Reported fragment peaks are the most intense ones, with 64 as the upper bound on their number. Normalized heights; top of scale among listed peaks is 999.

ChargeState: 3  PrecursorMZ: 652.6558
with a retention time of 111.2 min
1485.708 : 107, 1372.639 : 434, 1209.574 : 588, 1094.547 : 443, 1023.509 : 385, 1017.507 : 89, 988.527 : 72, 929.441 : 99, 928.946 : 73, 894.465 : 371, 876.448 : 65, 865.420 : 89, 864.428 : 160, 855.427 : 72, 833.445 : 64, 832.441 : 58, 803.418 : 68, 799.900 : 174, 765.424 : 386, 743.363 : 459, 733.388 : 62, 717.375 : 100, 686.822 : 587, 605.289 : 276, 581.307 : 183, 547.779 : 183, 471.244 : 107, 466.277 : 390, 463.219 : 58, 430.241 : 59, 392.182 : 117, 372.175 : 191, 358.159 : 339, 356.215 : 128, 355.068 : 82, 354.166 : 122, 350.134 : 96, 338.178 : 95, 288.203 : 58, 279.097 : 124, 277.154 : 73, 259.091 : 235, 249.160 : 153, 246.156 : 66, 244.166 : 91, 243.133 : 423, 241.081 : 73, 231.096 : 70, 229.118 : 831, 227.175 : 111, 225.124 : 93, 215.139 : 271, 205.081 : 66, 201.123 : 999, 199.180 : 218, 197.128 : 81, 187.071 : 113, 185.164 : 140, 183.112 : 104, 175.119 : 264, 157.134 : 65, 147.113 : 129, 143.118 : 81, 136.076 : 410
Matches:
1) VEELLYDAEELADKYR | 99%
Theoretical neutral mass: 1954.9524 Da
Mass error: -3.5 ppm
Cleavages seen: 14 of 15
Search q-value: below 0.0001
Protein match: Septation ring formation regulator EzrA (ezrA, A0ABN3ZBP9)
Organism: Bacillus atrophaeus
Measured neutral mass: 1954.946 Da
Fragment assignments: {"imm(Y)": 136.076, "y1": 175.119, "int. DA": 187.071, "int. LL-CO": 199.180, "a2": 201.123, "int. EL-CO": 215.139, "int. EL-H2O": 225.124, "int. LL": 227.175, "b2": 229.118, "int. EE-CO": 231.096, "int. EE-H2O": 241.081, "int. EL": 243.133, "int. LY-CO": 249.160, "int. EE": 259.091, "int. LY": 277.154, "int. YD": 279.097, "y2": 338.178, "int. YDA": 350.134, "int. EEL-H2O": 354.166, "int. ELL": 356.215, "b3": 358.159, "int. EEL": 372.175, "int. LYD": 392.182, "int. LYDA": 463.219, "y3": 466.277, "b4": 471.244, "y9++": 547.779, "y4": 581.307, "y10++": 605.289, "y11++": 686.822, "y12++": 743.363, "y6": 765.424, "y13++": 799.900, "y14-H2O++": 855.427, "y14++": 864.428, "y7-H2O": 876.448, "y7": 894.465, "y15++": 928.946, "y15++ iso1": 929.441, "y8": 1023.509, "y9": 1094.547, "y10": 1209.574, "y11": 1372.639, "y12": 1485.708}

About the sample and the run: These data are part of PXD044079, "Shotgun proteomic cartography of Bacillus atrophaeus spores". Organism: Bacillus atrophaeus ATCC 9372. Conditions of this sample: strain: ATCC 9372; material: spores; extract: SDS-PAGE single band, trypsin digest. Proteins were digested with trypsin. MS/MS acquired on Q Exactive HF.